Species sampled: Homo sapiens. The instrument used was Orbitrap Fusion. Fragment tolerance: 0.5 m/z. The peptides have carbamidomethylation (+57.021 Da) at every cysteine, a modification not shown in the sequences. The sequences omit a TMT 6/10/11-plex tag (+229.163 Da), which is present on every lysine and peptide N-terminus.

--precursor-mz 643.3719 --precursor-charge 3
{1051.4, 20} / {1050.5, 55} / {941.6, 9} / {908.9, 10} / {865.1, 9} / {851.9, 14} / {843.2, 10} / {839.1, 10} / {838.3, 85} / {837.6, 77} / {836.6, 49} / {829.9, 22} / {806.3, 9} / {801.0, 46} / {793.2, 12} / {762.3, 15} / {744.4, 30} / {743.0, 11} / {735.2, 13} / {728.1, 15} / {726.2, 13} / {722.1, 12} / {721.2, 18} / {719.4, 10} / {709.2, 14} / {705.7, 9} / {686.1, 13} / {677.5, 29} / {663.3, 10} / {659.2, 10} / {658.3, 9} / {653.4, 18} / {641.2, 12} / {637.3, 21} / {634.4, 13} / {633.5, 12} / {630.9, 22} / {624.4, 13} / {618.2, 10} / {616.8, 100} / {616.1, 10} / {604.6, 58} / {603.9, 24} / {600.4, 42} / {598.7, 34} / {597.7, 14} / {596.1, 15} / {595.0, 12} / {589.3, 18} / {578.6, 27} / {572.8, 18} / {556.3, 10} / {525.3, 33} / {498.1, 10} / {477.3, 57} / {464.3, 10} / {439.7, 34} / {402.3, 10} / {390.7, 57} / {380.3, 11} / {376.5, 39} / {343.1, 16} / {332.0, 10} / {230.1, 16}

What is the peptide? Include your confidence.
IS(ph)IVRPFSIETK - almost certain, 99%

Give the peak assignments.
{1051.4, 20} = y7 M+1 / {1050.5, 55} = y7 / {941.6, 9} = none / {908.9, 10} = none / {865.1, 9} = none / {851.9, 14} = none / {843.2, 10} = none / {839.1, 10} = none / {838.3, 85} = none / {837.6, 77} = none / {836.6, 49} = none / {829.9, 22} = none / {806.3, 9} = y5 / {801.0, 46} = none / {793.2, 12} = none / {762.3, 15} = none / {744.4, 30} = y11-H3PO4 2+ / {743.0, 11} = none / {735.2, 13} = none / {728.1, 15} = b11-H3PO4 2+ / {726.2, 13} = b10 2+ / {722.1, 12} = none / {721.2, 18} = none / {719.4, 10} = y4 / {709.2, 14} = none / {705.7, 9} = none / {686.1, 13} = none / {677.5, 29} = b10-H3PO4 2+ / {663.3, 10} = none / {659.2, 10} = none / {658.3, 9} = none / {653.4, 18} = none / {641.2, 12} = none / {637.3, 21} = none / {634.4, 13} = none / {633.5, 12} = none / {630.9, 22} = none / {624.4, 13} = b4-H3PO4 / {618.2, 10} = none / {616.8, 100} = none / {616.1, 10} = none / {604.6, 58} = none / {603.9, 24} = y8 2+ / {600.4, 42} = none / {598.7, 34} = none / {597.7, 14} = none / {596.1, 15} = none / {595.0, 12} = none / {589.3, 18} = y3-NH3 / {578.6, 27} = none / {572.8, 18} = none / {556.3, 10} = b8-H3PO4 2+ / {525.3, 33} = b3-H3PO4 / {498.1, 10} = none / {477.3, 57} = y2 / {464.3, 10} = none / {439.7, 34} = b5 2+ or b6-H3PO4 2+ / {402.3, 10} = none / {390.7, 57} = b5-H3PO4 2+ / {380.3, 11} = none / {376.5, 39} = y1 / {343.1, 16} = b1 / {332.0, 10} = none / {230.1, 16} = none

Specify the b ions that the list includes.
b1 and b10.

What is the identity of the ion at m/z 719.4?
m/z 719.4 is labelled y4, which refers to the last 4 residues (IETK), charge 1+.

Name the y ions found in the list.
y1, y2, y4, y5, y7 and y8.